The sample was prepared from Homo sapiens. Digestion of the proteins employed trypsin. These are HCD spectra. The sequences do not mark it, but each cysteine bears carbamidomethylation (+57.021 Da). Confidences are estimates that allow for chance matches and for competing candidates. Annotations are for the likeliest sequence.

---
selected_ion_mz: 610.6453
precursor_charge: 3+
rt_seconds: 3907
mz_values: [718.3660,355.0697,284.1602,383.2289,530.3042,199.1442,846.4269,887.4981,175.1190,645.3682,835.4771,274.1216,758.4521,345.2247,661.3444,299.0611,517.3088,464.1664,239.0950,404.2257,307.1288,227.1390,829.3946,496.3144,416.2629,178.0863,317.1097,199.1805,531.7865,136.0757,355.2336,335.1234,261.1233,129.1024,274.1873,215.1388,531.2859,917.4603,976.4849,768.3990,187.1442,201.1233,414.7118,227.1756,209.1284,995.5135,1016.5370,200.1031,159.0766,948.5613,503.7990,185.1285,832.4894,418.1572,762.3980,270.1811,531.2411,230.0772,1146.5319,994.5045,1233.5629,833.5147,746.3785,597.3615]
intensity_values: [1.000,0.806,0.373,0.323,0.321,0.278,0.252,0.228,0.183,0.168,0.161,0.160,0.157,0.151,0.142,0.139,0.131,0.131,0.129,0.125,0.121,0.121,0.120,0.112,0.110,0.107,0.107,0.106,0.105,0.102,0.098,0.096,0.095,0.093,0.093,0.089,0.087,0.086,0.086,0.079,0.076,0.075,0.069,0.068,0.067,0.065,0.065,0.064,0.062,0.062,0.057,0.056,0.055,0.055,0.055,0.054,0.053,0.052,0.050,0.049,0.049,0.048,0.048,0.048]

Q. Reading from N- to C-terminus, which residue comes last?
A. Arginine, R.

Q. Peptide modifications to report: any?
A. Yes - acetylation on the N-terminus.

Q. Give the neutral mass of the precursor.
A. It is 1828.914 Da, since (m/z − 1.00728) × 3 gives that value.

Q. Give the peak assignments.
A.
175.1190 → y1
187.1442 → int LT-CO
199.1442 → a2
200.1031 → int AQ
209.1284 → b2-H2O
215.1388 → int LT
227.1390 → b2
230.0772 → int GGD
270.1811 → int IGV
274.1873 → y2
284.1602 → b3
317.1097 → int SGGD
345.2247 → y3
355.2336 → a4
383.2289 → b4
416.2629 → y4
496.3144 → b5
530.3042 → y5
597.3615 → b6
661.3444 → y6
718.3660 → y7
829.3946 → y8-NH3
846.4269 → y8
917.4603 → y9
1146.5319 → y12
1233.5629 → y13

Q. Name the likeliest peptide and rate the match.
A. (+42.01)-AIGVLTSGGDAQGMNAAVR
Confidence: 99%
Next best: -

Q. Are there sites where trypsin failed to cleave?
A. Missed sites: 0.

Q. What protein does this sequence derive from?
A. ATP-dependent 6-phosphofructokinase, liver type (PFKL, P17858), residues 17 to 35; the same sequence is also encoded elsewhere (other genes: 1).

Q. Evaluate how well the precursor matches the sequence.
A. Calc. m/z 610.6440, error +2.1 ppm.

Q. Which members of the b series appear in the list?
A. b2, b3, b4, b5 and b6.